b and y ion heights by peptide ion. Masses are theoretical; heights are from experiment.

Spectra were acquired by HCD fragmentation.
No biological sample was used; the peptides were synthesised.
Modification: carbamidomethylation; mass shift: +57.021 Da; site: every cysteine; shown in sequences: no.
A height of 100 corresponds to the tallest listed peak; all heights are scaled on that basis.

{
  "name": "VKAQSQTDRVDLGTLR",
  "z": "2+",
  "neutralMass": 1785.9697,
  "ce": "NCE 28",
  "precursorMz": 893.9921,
  "m_z": [175.119,228.171,288.203,389.251,427.266,446.272,465.280,559.356,642.357,674.383,680.863,750.394,773.452,780.410,806.936,858.432,929.553,1228.628,1612.865],
  "relInt": [19,3,2,2,2,3,4,100,2,4,3,2,5,7,3,23,23,63,4],
  "assignment": ["y1","b2","y2","y3","b4","y4","y8^2","y5","b6","y6","y12^2","b14^2","y7","y14^2","b15^2","b8","y8","b11","b15"]
}

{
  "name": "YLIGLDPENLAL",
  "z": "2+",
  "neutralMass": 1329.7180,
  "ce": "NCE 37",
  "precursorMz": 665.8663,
  "m_z": [132.102,203.139,277.155,390.239,447.260,560.344,656.361,675.371,884.472,901.467,1015.509],
  "relInt": [71,64,100,13,34,11,6,53,15,29,39],
  "assignment": ["y1","y2","b2","b3","b4","b5","y6","b6","y8","b8","b9"]
}

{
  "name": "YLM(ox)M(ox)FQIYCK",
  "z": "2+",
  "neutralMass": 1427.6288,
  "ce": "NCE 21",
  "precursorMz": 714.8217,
  "m_z": [147.113,277.155,307.143,424.190,470.207,571.225,576.748,583.291,633.290,711.349,718.294,846.352,858.418,959.437,1005.453,1122.500,1152.489,1282.531],
  "relInt": [15,20,32,17,48,8,100,21,27,17,11,14,18,31,32,13,36,8],
  "assignment": ["y1","b2","y2","b3","y3","b4","y8^2","y4","y9^2","y5","b5","b6","y6","b7","y7","b8","y8","b9"]
}

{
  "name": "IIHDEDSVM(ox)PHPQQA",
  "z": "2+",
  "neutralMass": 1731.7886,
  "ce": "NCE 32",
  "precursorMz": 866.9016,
  "m_z": [218.114,364.234,443.225,479.261,580.284,677.337,723.331,753.818,810.363,1056.467,1125.499,1369.569],
  "relInt": [17,44,86,20,11,42,14,100,17,16,14,27],
  "assignment": ["y2","b3","y4","b4","y5","y6","b6","y13^2","b7","b9","y10","y12"]
}

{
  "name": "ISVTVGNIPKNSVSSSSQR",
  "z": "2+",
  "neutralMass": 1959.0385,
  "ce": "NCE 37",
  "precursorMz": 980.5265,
  "m_z": [175.119,201.123,300.192,303.178,390.210,401.239,477.242,500.308,540.276,564.274,588.802,645.344,651.306,671.372,730.876,750.374,780.410,784.456,830.934,837.406,951.449,1079.544,1176.597,1289.681,1403.724,1460.745,1559.814,1660.861],
  "relInt": [7,23,3,2,2,9,3,1,4,5,8,1,12,3,2,5,2,3,1,11,15,5,100,8,6,22,5,4],
  "assignment": ["y1","b2","b3","y2","y3","b4","y4","b5","y10^2","y5","y11^2","y12^2","y6","b7","y14^2","y7","y15^2","b8","y16^2","y8","y9","y10","y11","y12","y13","y14","y15","y16"]
}

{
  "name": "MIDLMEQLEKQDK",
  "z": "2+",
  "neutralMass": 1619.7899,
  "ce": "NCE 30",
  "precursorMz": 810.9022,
  "m_z": [147.113,245.132,262.140,360.159,390.198,473.243,518.293,631.326,647.336,688.840,760.420,888.479,1017.521,1148.562,1261.646,1376.673],
  "relInt": [29,29,38,100,12,29,33,4,21,12,17,12,33,25,4,8],
  "assignment": ["y1","b2","y2","b3","y3","b4","y4","y10^2","y5","y11^2","y6","y7","y8","y9","y10","y11"]
}

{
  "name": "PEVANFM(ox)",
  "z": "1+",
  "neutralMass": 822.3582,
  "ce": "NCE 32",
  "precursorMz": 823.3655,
  "m_z": [166.053,227.103,313.122,326.171,397.208,427.165,498.202,511.251,658.320],
  "relInt": [34,100,57,74,42,18,9,25,25],
  "assignment": ["y1","b2","y2","b3","b4","y3","y4","b5","b6"]
}

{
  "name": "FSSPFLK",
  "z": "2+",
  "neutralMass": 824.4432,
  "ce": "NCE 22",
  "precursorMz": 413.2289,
  "m_z": [147.113,235.108,252.663,260.197,296.179,407.265,504.318,591.350,678.382],
  "relInt": [7,40,2,5,3,4,27,95,100],
  "assignment": ["y1","b2","y4^2","y2","y5^2","y3","y4","y5","y6"]
}